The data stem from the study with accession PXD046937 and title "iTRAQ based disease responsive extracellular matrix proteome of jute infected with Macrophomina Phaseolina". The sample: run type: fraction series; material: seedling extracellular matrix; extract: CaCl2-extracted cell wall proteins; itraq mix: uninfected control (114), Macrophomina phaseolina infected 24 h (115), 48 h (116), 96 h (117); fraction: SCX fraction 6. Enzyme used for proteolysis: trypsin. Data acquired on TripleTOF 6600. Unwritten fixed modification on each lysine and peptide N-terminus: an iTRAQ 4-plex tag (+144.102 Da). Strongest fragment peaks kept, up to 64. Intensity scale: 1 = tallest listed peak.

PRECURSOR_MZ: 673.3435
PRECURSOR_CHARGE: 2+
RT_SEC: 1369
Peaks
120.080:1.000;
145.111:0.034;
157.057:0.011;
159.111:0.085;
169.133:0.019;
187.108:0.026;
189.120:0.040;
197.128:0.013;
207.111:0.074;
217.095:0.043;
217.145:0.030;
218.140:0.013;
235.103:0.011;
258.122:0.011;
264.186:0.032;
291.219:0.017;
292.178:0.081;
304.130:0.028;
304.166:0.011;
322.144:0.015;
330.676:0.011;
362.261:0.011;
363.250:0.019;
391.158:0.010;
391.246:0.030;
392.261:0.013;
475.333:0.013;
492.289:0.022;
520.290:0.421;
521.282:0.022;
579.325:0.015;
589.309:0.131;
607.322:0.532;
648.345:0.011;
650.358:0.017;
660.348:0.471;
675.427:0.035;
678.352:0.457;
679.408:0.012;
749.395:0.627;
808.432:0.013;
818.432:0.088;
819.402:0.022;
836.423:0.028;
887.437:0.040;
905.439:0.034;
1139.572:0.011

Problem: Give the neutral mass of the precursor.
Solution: The neutral mass is 1344.672 Da, from (m/z − 1.00728) × 2.

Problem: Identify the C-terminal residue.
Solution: Alanine, symbol A.

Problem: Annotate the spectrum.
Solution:
189.120: y2
292.178: b1
391.246: b2
520.290: b3
607.322: b4
678.352: b5
749.395: b6
836.423: b7
589.309: b4-H2O
660.348: b5-H2O
818.432: b7-H2O
905.439: b8-H2O
264.186: a1
363.250: a2
492.289: a3
579.325: a4
650.358: a5
808.432: a7
159.111: SV-CO internal
187.108: SV internal
207.111: SF-CO internal
217.095: SF-H2O internal
235.103: SF internal
304.130: SSF-H2O internal
322.144: SSF internal
120.080: Imm-F
145.111: tag ion

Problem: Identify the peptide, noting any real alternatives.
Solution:
1. FVESAASSFSVA [confident]

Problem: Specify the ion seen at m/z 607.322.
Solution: m/z 607.322 is assigned as b4, that is, the first 4 residues (FVES), charge 1+.

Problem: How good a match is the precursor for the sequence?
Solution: Since the calculated m/z is 673.3414, the error works out to +3.1 ppm.

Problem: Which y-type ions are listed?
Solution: y2.

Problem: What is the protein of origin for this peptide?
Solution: 23 kDa subunit of oxygen evolving system of photosystem II (COLO4_29888, A0A1R3HCQ1), residues 235 to 246.